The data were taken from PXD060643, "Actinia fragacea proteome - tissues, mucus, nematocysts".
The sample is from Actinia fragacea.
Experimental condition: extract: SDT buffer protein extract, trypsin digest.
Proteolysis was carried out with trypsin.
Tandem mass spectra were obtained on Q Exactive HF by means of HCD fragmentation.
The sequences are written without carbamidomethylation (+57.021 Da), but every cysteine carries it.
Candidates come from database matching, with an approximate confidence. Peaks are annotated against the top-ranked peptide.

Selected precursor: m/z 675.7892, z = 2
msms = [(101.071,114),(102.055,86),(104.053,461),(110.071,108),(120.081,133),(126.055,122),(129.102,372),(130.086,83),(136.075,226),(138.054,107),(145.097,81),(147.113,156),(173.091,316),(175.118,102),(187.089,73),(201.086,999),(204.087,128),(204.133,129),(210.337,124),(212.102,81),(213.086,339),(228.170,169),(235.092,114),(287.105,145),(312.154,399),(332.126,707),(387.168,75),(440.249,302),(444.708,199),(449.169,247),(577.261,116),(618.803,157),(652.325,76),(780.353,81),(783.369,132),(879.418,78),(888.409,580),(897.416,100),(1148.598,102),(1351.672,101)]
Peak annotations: 102.055 imm(E); 104.053 imm(M); 173.091 a2; 201.086 b2; 213.086 PD internal; 228.170 VK internal; 312.154 PDV internal; 332.126 b3; 440.249 PDVK internal; 444.708 y8^2; 449.169 y4; 577.261 y5; 652.325 PDVKPD internal; 888.409 y8
First choice: AEMMPDVKPDMS
Match confidence: 85%
Mass error: -2.0 ppm | Share of listed intensity explained: 61% | Cleavages seen: 5 of 11 | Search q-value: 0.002 | Observed mass: 1349.564 Da | Termini: one end was not made by the enzyme | Residues whose order the peaks leave open: A1-E2, P5-V7, P9-S12